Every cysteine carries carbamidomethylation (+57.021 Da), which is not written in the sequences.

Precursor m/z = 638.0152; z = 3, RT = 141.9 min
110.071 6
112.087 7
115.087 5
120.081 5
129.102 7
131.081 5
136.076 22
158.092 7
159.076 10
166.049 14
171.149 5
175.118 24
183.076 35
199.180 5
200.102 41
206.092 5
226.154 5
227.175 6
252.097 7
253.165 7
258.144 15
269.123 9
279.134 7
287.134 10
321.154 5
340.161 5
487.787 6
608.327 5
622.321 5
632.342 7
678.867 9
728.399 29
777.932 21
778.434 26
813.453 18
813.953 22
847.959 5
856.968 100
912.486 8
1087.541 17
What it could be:
- AQSAVVLRPSYSTTIYR (99%)
PTMs: none
Formula: C85H138N24O26
Monoisotopic mass: 1911.0214 Da
Error: +1.2 ppm
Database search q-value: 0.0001
From protein: Bm9618 (Bm9618, A0A0H5S5G3)
Location: 17-33
Observed mass: 1911.024 Da
Fragment matches:
mz,ion
112.09,immonium R-NH3
131.08,SA-CO internal
136.08,immonium Y
158.09,y1-NH3+
159.08,SA internal
175.12,y1+
183.08,b2-NH3+
200.10,b2+
258.14,SAV internal
269.12,b3-H2O+
287.13,b3+
321.15,y2-NH3+
340.16,b4-H2O+
622.32,y10++
632.34,precursor-NH3+++
678.87,y11++
728.40,y12++
777.93,y13++
778.43,y13++ 13C
813.45,y14++
813.95,y14++ 13C
847.96,y15-H2O++
856.97,y15++
912.49,y16-NH3++
1087.54,y9+

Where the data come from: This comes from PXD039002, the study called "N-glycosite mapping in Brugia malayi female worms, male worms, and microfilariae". Sample: Brugia malayi. Conditions of this sample: material: whole worms; time: adult male; treatment: PNGase F deglycosylation in 18O water; extract: total tryptic peptides (no enrichment). Digest: trypsin. These spectra were measured on Q Exactive.